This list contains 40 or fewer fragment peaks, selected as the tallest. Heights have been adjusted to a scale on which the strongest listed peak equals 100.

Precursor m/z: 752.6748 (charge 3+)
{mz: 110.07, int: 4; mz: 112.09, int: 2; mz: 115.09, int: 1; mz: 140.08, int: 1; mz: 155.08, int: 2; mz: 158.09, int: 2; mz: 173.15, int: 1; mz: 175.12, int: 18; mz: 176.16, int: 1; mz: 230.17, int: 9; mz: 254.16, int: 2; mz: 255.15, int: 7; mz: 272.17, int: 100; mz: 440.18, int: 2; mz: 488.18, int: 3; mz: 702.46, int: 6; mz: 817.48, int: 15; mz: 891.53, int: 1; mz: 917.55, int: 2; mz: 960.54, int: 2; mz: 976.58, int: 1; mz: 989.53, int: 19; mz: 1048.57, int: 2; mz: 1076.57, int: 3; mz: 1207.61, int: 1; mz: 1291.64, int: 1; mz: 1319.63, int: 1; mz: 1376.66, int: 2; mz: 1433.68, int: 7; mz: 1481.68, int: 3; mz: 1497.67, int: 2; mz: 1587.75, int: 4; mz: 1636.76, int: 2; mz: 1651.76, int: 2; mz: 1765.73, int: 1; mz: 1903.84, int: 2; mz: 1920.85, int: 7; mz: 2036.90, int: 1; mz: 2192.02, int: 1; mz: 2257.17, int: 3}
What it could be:
1. (tmt)-K(tmt)DDGDSMC(cam)GGPGM(ox)SDPR: moderate
2. (tmt)-K(tmt)DDGDSM(ox)C(cam)GGPGMSDPR: very low
Positional isomers that this scan does not fully resolve.
Species: Homo sapiens
Assignments, taking the likeliest candidate: y1 at 175.12 | y2 at 272.17 | b2 at 702.46 | b3 at 817.48 | b5 at 989.53 | b6 at 1076.57 | b7 at 1207.61 | b10 at 1481.68 | y1-NH3 at 158.09 | y2-H2O at 254.16 | y2-NH3 at 255.15 | b15-CH4SO at 1920.85 | a6 at 1048.57 | int. GP at 155.08 | immonium R-NH3 at 112.09 | tag ion at 230.17

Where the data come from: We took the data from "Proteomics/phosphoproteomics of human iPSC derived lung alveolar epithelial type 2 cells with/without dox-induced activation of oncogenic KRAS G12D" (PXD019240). The sample comes from Homo sapiens. Conditions of this sample: strain: iPSC line with NKX2-1 GFP and SFTPC tdTomato reporters; material: iPSC-derived alveolar epithelial type 2 cells; genotype: doxycycline-inducible KRAS G12D in AAVS1; extract: whole proteome; tmt mix: doxycycline vs vehicle. Peptides were produced with trypsin as the protease. Mass spectrometer: Q Exactive HF-X. Fragments with a clear isotope pattern were recalculated as singly charged ions.